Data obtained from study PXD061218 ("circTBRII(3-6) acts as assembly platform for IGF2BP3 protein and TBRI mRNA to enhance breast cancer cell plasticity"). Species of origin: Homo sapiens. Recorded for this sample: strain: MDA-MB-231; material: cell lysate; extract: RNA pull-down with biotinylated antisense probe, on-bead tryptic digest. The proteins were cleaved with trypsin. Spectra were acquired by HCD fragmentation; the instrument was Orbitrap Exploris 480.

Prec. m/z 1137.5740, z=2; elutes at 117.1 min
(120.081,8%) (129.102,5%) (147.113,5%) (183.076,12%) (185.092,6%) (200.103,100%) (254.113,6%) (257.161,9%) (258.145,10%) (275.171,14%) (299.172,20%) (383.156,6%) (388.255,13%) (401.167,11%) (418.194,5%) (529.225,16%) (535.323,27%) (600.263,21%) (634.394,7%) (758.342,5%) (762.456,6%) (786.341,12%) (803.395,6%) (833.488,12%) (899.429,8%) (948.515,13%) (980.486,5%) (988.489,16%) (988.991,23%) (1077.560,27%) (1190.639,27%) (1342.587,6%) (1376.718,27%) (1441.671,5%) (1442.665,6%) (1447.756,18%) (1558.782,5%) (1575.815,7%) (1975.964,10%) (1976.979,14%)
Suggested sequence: AQVPSSEQAWLEDAQVFIQK (high, 99%)
Modifications: none; Matched intensity: 90%; Bonds covered: 15 of 19; From protein: CST complex subunit CTC1 (CTC1, Q2NKJ3); Species: Homo sapiens; Neutral mass: 2273.133 Da
What each peak is: 120.081 is immonium F | 129.102 is y1-H2O | 147.113 is y1 | 183.076 is b2-NH3 | 185.092 is internal-PS | 200.103 is b2 | 257.161 is y2-H2O | 258.145 is y2-NH3 | 275.171 is y2 | 299.172 is b3 | 388.255 is y3 | 401.167 is internal-PSSE | 529.225 is internal-PSSEQ | 535.323 is y4 | 600.263 is internal-PSSEQA | 634.394 is y5 | 762.456 is y6 | 833.488 is y7 | 948.515 is y8 | 988.489 is y17^2 | 988.991 is y17^2 isotope | 1077.560 is y9 | 1190.639 is y10 | 1376.718 is y11 | 1441.671 is b13 | 1442.665 is b13 isotope | 1447.756 is y12 | 1558.782 is y13-NH3 | 1575.815 is y13 | 1975.964 is y17 | 1976.979 is y17 isotope